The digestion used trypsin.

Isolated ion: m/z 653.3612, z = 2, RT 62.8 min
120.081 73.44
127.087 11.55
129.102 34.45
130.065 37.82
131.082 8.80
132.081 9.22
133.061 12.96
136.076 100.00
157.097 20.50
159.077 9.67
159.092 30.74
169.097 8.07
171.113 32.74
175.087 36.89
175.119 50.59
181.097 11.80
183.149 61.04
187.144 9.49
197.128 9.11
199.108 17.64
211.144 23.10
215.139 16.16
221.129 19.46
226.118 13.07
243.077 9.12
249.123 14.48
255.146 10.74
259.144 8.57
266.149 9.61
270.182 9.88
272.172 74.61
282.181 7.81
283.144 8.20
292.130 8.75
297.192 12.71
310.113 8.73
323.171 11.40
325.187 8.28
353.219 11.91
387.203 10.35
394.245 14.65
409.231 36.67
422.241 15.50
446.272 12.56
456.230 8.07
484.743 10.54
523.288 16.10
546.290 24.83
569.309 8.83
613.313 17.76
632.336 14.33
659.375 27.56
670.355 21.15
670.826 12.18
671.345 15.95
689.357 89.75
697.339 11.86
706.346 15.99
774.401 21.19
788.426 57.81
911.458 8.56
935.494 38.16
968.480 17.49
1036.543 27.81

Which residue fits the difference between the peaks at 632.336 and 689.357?
They sit 57.021 apart, and that matches glycine (G) (residue mass 57.021).

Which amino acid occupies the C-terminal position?
Arginine (R)

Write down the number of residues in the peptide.
13 amino acid residues.

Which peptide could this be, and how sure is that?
{"GVLTFVGGETVAR": "near certain"}

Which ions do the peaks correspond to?
immonium F 120.081
a2 129.102
b2 157.097
y1 175.119
b3 270.182
b4-H2O 353.219
y4 446.272
y6 632.336
y7-H2O 671.345
y7 689.357
y8 788.426
y9 935.494
y10 1036.543

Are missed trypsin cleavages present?
None were missed.

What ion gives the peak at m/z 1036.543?
The signal at m/z 1036.543 corresponds to y10, namely the last 10 residues (TFVGGETVAR), charge 1+.

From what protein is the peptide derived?
Cryptochrome DASH (PTSG_10097, F2UPH2, Salpingoeca rosetta), residues 222 to 234.